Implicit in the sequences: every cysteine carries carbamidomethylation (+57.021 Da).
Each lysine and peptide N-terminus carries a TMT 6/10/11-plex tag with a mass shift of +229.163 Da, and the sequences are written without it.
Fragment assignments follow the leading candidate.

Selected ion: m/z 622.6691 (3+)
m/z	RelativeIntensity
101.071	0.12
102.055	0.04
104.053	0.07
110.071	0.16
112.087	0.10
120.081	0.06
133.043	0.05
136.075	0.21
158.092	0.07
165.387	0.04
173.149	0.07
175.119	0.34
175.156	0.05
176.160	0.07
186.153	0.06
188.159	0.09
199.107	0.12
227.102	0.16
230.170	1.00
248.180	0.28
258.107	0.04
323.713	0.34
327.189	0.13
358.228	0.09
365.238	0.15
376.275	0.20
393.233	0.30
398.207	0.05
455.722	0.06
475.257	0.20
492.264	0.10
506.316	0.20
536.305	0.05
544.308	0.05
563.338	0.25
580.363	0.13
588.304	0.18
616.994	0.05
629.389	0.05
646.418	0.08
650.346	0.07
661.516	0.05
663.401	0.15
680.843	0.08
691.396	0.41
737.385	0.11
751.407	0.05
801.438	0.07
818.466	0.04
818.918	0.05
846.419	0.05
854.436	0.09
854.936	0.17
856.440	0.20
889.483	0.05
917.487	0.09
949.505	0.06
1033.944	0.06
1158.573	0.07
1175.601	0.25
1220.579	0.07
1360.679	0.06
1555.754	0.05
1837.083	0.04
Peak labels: 101.071 [Imm-Q], 102.055 [Imm-E], 104.053 [Imm-M], 112.087 [Imm-R-NH3], 136.075 [Imm-Y], 158.092 [y1-NH3], 175.119 [y1], 199.107 [internal-PE-CO], 227.102 [internal-PE], 230.170 [cleaved tag], 323.713 [y3++], 365.238 [a1], 393.233 [b1], 475.257 [y6++], 506.316 [b2], 563.338 [b3], 588.304 [y8++], 616.994 [precursor-NH3+++], 629.389 [y3-NH3], 646.418 [y3], 663.401 [a4], 680.843 [y10++], 691.396 [b4], 737.385 [y11++], 801.438 [y5-NH3], 818.466 [y5], 917.487 [b6], 949.505 [y6], 1158.573 [y8-NH3], 1175.601 [y8], 1220.579 [b9], 1360.679 [y10]
Sequence: YLGQPEMGDKNR (prob. 99%)
Formula: C75[13C]8H134N20[15N]2O24S; Mass error: -0.9 ppm; Organism: Mus musculus; Precursor neutral mass: 1864.985 Da

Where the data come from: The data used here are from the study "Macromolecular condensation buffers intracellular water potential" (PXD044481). Source species: Mus musculus. Experimental condition: material: primary lung fibroblasts; tmt channels: control, hypoosmotic, hyperosmotic, low temperature, high temperature (duplicates) mixed in one run. enzyme=trypsin. Fragment spectra were generated by HCD and measured on Q Exactive.